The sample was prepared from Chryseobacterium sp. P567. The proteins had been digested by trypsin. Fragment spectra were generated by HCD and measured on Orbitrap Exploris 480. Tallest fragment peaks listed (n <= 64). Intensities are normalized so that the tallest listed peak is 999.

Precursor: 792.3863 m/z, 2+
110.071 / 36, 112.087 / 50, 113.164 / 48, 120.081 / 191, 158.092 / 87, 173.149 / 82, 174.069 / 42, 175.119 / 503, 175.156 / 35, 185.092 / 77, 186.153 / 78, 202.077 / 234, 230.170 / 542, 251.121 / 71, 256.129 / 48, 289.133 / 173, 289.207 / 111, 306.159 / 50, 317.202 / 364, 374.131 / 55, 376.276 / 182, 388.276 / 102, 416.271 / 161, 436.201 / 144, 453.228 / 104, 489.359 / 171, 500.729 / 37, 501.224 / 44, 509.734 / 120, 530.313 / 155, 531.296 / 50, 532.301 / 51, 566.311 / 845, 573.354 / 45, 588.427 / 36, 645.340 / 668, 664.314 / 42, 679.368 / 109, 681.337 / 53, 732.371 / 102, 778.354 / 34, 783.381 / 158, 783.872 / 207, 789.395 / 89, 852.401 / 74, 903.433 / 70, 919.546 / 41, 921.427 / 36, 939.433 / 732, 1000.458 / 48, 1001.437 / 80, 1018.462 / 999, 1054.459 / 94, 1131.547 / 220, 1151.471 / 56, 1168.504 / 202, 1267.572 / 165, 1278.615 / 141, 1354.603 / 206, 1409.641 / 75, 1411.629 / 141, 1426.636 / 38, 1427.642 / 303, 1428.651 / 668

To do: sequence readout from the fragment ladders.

The uncharged mass of the precursor at m/z 792.3863 (2+) is 1582.758 Da.

y-ion ladder, read starting at the C-terminus, from H2O plus a proton (19.018):
y1 175.119: +156.101 = R
y2 306.159: +131.040 = M
y3 453.228: +147.069 = F
y4 566.311: +113.083 = L/I
y5 681.337: +115.026 = D
y7 852.401: +171.064 = a gap consistent with G + N
y8 939.433: +87.032 = S
y9 1054.459: +115.026 = D
y10 1168.504: +114.045 = N
y11 1267.572: +99.068 = V
Last y -> MH+ (whole peptide): 316.19 = S with the terminal +229.16

The b series is read from the N-terminus and starts from a proton (1.007):
b1 317.202: +316.195 = S with the terminal +229.16
b2 416.271: +99.069 = V
b3 530.313: +114.042 = N
b4 645.340: +115.027 = D
b5 732.371: +87.031 = S
b6 789.395: +57.024 = G
b7 903.433: +114.038 = N
b8 1018.462: +115.029 = D
b9 1131.547: +113.085 = L/I
b10 1278.615: +147.068 = F
Mass difference, last b ion to MH+ minus H2O: 287.14 = a gap consistent with M + R, or T + W

The matched sequence, (+229.16)-SVNDSGNDIFMR, has a theoretical mass of 1582.761 Da. The masses do not tell L from I, so that choice is not read from the ladders.

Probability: 99%
Annotated peaks: 175.119 -> y(1) | 306.159 -> y(2) | 453.228 -> y(3) | 566.311 -> y(4) | 681.337 -> y(5) | 852.401 -> y(7) | 939.433 -> y(8) | 1054.459 -> y(9) | 1168.504 -> y(10) | 1267.572 -> y(11) | 317.202 -> b(1) | 416.271 -> b(2) | 530.313 -> b(3) | 645.340 -> b(4) | 732.371 -> b(5) | 789.395 -> b(6) | 903.433 -> b(7) | 1018.462 -> b(8) | 1131.547 -> b(9) | 1278.615 -> b(10) | 158.092 -> y(1)-NH3 | 289.133 -> y(2)-NH3 | 436.201 -> y(3)-NH3 | 664.314 -> y(5)-NH3 | 778.354 -> y(6)-NH3 | 921.427 -> y(8)-H2O | 1151.471 -> y(10)-NH3 | 1000.458 -> b(8)-H2O | 1001.437 -> b(8)-NH3 | 289.207 -> a(1) | 388.276 -> a(2) | 783.381 -> parent-H2O 2+ | 783.872 -> parent-NH3 2+ | 374.131 -> NDSG internal | 112.087 -> imm. R-NH3 | 120.081 -> imm. F | 230.170 -> intact tag